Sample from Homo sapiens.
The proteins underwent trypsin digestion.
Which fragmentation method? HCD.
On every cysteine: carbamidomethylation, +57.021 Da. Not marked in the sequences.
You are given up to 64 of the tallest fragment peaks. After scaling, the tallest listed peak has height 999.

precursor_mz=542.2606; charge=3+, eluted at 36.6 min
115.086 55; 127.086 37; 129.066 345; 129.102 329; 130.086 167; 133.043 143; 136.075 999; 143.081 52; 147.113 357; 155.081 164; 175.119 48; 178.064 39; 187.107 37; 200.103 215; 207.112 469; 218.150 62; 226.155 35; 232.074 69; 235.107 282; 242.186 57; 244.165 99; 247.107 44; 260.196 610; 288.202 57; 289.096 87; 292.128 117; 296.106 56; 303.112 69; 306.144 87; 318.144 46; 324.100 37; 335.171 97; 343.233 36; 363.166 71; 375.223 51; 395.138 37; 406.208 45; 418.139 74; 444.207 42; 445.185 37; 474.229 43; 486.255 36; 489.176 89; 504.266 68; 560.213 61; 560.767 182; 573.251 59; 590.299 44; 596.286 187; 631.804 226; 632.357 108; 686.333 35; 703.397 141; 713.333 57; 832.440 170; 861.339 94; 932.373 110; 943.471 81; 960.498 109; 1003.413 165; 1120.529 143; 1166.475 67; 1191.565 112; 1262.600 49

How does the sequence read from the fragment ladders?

The precursor, m/z 542.2606 with charge state 3+, has neutral mass 1623.760 Da.

Starting from water plus a proton (19.018), the y series reads from the C-terminus:
y1 147.113: +128.095 = K
y2 260.196: +113.083 = L/I
y3 375.223: +115.027 = D
y4 504.266: +129.043 = E
y5 632.357: +128.091 = K
y6 703.397: +71.040 = A
y7 832.440: +129.043 = E
y8 960.498: +128.058 = Q
y9 1120.529: +160.031 = C(+57.02)
y10 1191.565: +71.036 = A
y11 1262.600: +71.035 = A
Gap between the last y ion and the whole peptide (MH+): 362.17 = an unresolved gap

With a proton (1.007) as the starting point, the b ladder from the N-terminus reads:
b? 129.066: +128.059 = a mass that would fit Q, or A + G
b? 200.103: +71.037 = A
b? 363.166: +163.063 = Y

What the steps support is [gap 128.059]AYAACQEAKEDLK; they leave the rest open. Any L could be I.

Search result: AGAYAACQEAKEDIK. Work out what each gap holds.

AG weighs 128.059, for the gap of 128.059.
Peptide mass: 1623.756 Da (calculated).

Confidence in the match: confident, 99%
Fragment matches: 115.086 (int(AA-CO)); 129.066 (b2); 129.102 (y1-H2O); 130.086 (y1-NH3); 133.043 (imm C(cam)); 136.075 (imm Y); 143.081 (int(AA)); 147.113 (y1); 200.103 (b3); 207.112 (int(AY-CO)); 232.074 (int(AC)); 235.107 (int(AY)); 242.186 (y2-H2O); 260.196 (y2); 289.096 (int(CQ)); 292.128 (int(GAY)); 303.112 (int(AAC)); 306.144 (int(AYA)); 335.171 (a4); 363.166 (b4); 375.223 (y3); 418.139 (int(CQE)); 444.207 (int(AKED)); 486.255 (y4-H2O); 489.176 (int(ACQE)); 504.266 (y4); 560.767 (y9^2); 596.286 (y10^2); 631.804 (y11^2); 632.357 (y5); 703.397 (y6); 713.333 (y12^2); 832.440 (y7); 943.471 (y8-NH3); 960.498 (y8); 1120.529 (y9); 1191.565 (y10); 1262.600 (y11)